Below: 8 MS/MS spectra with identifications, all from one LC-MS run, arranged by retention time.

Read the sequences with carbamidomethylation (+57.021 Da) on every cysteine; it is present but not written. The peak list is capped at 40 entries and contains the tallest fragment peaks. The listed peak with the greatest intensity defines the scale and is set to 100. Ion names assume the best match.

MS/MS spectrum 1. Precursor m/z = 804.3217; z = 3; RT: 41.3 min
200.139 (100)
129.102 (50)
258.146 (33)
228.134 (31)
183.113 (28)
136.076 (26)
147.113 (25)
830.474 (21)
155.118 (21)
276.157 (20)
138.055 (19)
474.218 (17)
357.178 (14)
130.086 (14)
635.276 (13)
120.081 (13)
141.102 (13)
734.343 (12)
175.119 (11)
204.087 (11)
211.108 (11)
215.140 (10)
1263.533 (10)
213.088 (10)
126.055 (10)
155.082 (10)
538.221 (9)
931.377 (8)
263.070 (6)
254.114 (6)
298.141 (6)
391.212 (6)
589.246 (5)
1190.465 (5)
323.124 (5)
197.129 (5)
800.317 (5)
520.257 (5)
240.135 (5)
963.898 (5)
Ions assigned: 147.113 = y1 +K, 276.157 = y2 +E, 538.221 = y4 +M[Oxidation]D, 800.317 = y6 +FD, 1190.465 = y9 +NEF, 228.134 = b2 +NL, 357.178 = b3 +E, 129.102 = y1-H2O, 130.086 = y1-NH3, 258.146 = y2-H2O, 474.218 = y4-CH4SO, 589.246 = y5-CH4SO, 1263.533 = y10-CH4SO, 211.108 = b2-NH3, 200.139 = a2, 263.070 = int. DM[Oxidation], 120.081 = imm(F)
Match: NLEEGM[Oxidation]GAEHHNEFFDM[Oxidation]DEK
Chance of being right: 90%
Explained intensity: 58% | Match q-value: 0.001 | Residues the ladder does not order: N1-L2, E4-H11, N12-F14, F15-D16, M17-D18

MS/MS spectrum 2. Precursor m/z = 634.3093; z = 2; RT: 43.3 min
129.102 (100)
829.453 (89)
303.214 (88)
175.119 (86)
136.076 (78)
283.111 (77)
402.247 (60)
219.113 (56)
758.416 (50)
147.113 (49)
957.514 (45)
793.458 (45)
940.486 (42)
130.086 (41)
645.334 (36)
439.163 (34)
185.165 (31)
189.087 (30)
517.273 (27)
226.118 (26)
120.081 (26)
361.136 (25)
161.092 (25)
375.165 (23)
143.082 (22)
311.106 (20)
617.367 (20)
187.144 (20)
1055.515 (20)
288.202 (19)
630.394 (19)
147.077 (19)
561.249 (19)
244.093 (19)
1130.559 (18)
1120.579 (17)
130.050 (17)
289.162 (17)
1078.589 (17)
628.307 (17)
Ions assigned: 175.119 = y1 +R, 289.162 = y2 +N, 402.247 = y3 +I, 517.273 = y4 +D, 645.334 = y5 +Q, 758.416 = y6 +L, 829.453 = y7 +A, 957.514 = y8 +Q, 1120.579 = y9 +Y, 311.106 = b2 +M[Oxidation]Y, 439.163 = b3 +Q, 628.307 = y5-NH3, 940.486 = y8-NH3, 375.165 = b3-CH4SO, 283.111 = a2, 244.093 = int. QD, 136.076 = imm(Y)
Match: M[Oxidation]YQALQDINR
Chance of being right: 99%
Explained intensity: 50% | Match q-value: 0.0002 | Residues the ladder does not order: none

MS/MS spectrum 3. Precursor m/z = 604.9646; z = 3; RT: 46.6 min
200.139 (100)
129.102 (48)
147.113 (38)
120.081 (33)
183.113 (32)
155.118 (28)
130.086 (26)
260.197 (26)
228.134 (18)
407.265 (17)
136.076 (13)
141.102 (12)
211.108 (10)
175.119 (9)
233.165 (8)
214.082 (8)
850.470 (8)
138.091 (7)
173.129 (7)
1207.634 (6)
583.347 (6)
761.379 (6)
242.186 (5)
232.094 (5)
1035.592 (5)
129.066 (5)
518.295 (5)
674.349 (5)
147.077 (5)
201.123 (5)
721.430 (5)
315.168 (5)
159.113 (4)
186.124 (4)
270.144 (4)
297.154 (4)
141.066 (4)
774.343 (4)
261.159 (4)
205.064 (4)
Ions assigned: 147.113 = y1 +K, 260.197 = y2 +L, 407.265 = y3 +F, 721.430 = y6 +NSI, 850.470 = y7 +E, 1035.592 = y9 +GK, 518.295 = y9++, 1207.634 = y11 +GD, 228.134 = b2 +NL, 315.168 = b3 +S, 129.102 = y1-H2O, 130.086 = y1-NH3, 242.186 = y2-H2O, 211.108 = b2-NH3, 297.154 = b3-H2O, 200.139 = a2, 173.129 = int. LS-CO, 183.113 = int. LS-H2O, 186.124 = int. GK, 201.123 = int. LS, 205.064 = int. GM[Oxidation], 214.082 = int. SSG-H2O, 232.094 = int. SSG, 233.165 = int. IF-CO, 261.159 = int. IF, 120.081 = imm(F)
Match: NLSSGM[Oxidation]GDGKENSIFLK
Chance of being right: 99%
Explained intensity: 80% | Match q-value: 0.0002 | Residues the ladder does not order: N1-L2, S4-M6, G7-D8, G9-K10, N12-I14

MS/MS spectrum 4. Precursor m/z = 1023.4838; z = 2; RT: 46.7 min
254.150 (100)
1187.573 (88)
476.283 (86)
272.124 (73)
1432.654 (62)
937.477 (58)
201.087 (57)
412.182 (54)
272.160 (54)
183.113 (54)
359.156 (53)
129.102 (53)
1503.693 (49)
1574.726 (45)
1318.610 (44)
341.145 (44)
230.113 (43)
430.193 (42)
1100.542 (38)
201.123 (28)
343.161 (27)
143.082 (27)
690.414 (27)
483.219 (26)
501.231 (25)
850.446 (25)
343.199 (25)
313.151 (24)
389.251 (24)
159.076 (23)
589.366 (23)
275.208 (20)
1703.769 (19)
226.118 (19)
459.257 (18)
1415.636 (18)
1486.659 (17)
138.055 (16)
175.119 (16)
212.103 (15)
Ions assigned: 275.208 = y2 +KK, 389.251 = y3 +N, 476.283 = y4 +S, 589.366 = y5 +I, 690.414 = y6 +T, 850.446 = y7 +C, 937.477 = y8 +S, 1100.542 = y9 +Y, 1187.573 = y10 +S, 1318.610 = y11 +M, 1432.654 = y12 +N, 1503.693 = y13 +A, 1574.726 = y14 +A, 1703.769 = y15 +E, 201.123 = b2 +IS, 272.160 = b3 +A, 343.199 = b4 +A, 129.102 = y1-H2O, 459.257 = y4-NH3, 1415.636 = y12-NH3, 1486.659 = y13-NH3, 183.113 = b2-H2O, 254.150 = b3-H2O, 143.082 = int. AA, 159.076 = int. SA, 201.087 = int. AE, 212.103 = int. SAA-H2O, 230.113 = int. SAA, 272.124 = int. AAE, 343.161 = int. AAEA, 359.156 = int. SAAE
Match: ISAAEAANMSYSCTISNKK
Chance of being right: 99%
Explained intensity: 83% | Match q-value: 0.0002 | Residues the ladder does not order: I1-S2

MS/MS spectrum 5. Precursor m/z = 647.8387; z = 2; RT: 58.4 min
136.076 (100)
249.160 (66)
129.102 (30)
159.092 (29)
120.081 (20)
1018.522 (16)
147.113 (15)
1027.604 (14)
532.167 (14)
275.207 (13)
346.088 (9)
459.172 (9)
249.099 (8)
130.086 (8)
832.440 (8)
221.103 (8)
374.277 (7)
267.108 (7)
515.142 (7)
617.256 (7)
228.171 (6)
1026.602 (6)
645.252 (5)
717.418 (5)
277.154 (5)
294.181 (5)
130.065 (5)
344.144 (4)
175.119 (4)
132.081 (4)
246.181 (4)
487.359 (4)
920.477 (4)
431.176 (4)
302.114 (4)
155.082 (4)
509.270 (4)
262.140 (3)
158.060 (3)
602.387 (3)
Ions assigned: 147.113 = y1 +K, 275.207 = y2 +K, 374.277 = y3 +V, 487.359 = y4 +I, 602.387 = y5 +D, 717.418 = y6 +D, 832.440 = y7 +D, 1018.522 = y8 +W, 277.154 = b2 +YI, 129.102 = y1-H2O, 130.086 = y1-NH3, 249.160 = a2, 228.171 = int. VK, 302.114 = int. WD, 344.144 = int. DDI, 346.088 = int. DDD, 459.172 = int. DDDI, 532.167 = int. WDDD, 136.076 = imm(Y), 159.092 = imm(W)
Match: YIWDDDIVKK
Chance of being right: 99%
Explained intensity: 74% | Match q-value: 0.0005 | Residues the ladder does not order: Y1-I2

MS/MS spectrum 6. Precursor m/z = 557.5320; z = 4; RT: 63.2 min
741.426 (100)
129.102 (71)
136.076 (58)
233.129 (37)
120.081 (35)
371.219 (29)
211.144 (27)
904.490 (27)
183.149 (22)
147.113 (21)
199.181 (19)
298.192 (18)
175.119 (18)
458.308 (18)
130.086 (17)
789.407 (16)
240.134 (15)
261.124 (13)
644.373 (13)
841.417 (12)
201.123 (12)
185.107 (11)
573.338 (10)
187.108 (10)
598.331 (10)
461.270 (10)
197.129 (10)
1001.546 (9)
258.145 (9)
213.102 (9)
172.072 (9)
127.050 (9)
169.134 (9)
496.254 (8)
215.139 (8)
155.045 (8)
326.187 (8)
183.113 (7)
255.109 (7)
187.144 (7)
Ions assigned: 147.113 = y1 +K, 461.270 = y4 +GKE, 598.331 = y5 +H, 841.417 = y7 +NE, 172.072 = b2 +GN, 129.102 = y1-H2O, 130.086 = y1-NH3, 258.145 = y2-H2O, 155.045 = b2-NH3, 255.109 = b3-CH4SO
Match: GNM[Oxidation]DVEKLEQLINEHGKEK
Chance of being right: 90%
Explained intensity: 23% | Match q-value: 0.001 | Residues the ladder does not order: G1-N2, M3-I12, N13-E14, G16-E18

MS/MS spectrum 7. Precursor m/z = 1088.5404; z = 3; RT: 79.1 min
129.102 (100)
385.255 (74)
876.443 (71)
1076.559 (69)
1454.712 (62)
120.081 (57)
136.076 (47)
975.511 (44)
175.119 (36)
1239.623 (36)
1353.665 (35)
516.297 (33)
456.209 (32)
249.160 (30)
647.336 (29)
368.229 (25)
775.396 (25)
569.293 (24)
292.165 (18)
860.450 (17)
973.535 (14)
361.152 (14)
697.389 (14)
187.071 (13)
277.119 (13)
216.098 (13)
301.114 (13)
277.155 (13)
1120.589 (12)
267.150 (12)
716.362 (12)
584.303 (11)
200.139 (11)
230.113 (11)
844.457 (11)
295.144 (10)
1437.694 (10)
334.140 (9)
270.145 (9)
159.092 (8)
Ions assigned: 175.119 = y1 +R, 385.255 = y3 +PL, 516.297 = y4 +M, 647.336 = y5 +M, 775.396 = y6 +Q, 876.443 = y7 +T, 975.511 = y8 +V, 1076.559 = y9 +T, 1239.623 = y10 +Y, 1353.665 = y11 +N, 1454.712 = y12 +T, 277.155 = b2 +LY, 860.450 = b8, 973.535 = b9 +I, 368.229 = y3-NH3, 1437.694 = y12-NH3, 249.160 = a2, 187.071 = int. GE, 216.098 = int. TN, 230.113 = int. TQ, 267.150 = int. FF-CO, 270.145 = int. PTA, 277.119 = int. FE, 292.165 = int. YK, 295.144 = int. FF, 301.114 = int. GEN, 334.140 = int. FEG, 361.152 = int. TQM, 456.209 = int. PTAGE, 569.293 = int. PTAGEI, 120.081 = imm(F), 136.076 = imm(Y)
Match: LYKPTAGEIFFEGENITNYTVTQMMPLR
Chance of being right: 99%
Explained intensity: 84% | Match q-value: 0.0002 | Residues the ladder does not order: L1-Y2, K3-E8, F10-I16, P26-L27

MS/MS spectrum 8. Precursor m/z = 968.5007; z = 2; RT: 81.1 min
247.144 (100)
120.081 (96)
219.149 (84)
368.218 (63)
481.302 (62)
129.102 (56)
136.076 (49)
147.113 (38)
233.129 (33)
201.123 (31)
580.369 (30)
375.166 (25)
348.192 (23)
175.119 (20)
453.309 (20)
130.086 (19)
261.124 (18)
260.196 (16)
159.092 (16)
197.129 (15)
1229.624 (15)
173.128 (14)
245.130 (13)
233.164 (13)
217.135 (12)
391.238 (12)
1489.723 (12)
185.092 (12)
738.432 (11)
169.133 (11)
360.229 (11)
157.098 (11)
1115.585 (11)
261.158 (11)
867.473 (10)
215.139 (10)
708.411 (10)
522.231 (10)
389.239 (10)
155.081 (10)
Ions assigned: 147.113 = y1 +K, 260.196 = y2 +I, 391.238 = y3 +M, 738.432 = y6 +SFL, 867.473 = y7 +E, 1115.585 = y9 +FT, 1229.624 = y10 +N, 1489.723 = y12 +PY, 247.144 = b2 +VF, 360.229 = b3 +I, 129.102 = y1-H2O, 130.086 = y1-NH3, 219.149 = a2, 157.098 = int. SP-CO, 173.128 = int. IS-CO, 185.092 = int. SP, 201.123 = int. IS, 233.129 = int. PY-CO, 233.164 = int. FI-CO, 245.130 = int. LM, 261.124 = int. PY, 261.158 = int. FI, 348.192 = int. FIS, 375.166 = int. PYN, 120.081 = imm(F), 136.076 = imm(Y)
Match: VFISPYNFTESFLMIK
Chance of being right: 99%
Explained intensity: 71% | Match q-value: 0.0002 | Residues the ladder does not order: V1-F2, P5-Y6, F8-T9, S11-L13

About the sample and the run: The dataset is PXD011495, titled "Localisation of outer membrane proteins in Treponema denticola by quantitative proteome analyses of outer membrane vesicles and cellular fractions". The sample material stems from Treponema denticola ATCC 35405. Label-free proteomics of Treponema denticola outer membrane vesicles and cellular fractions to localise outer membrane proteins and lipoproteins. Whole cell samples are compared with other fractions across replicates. Experimental condition: strain: ATCC 35405. Peptides were generated by digestion with trypsin. The spectra were recorded on Q Exactive.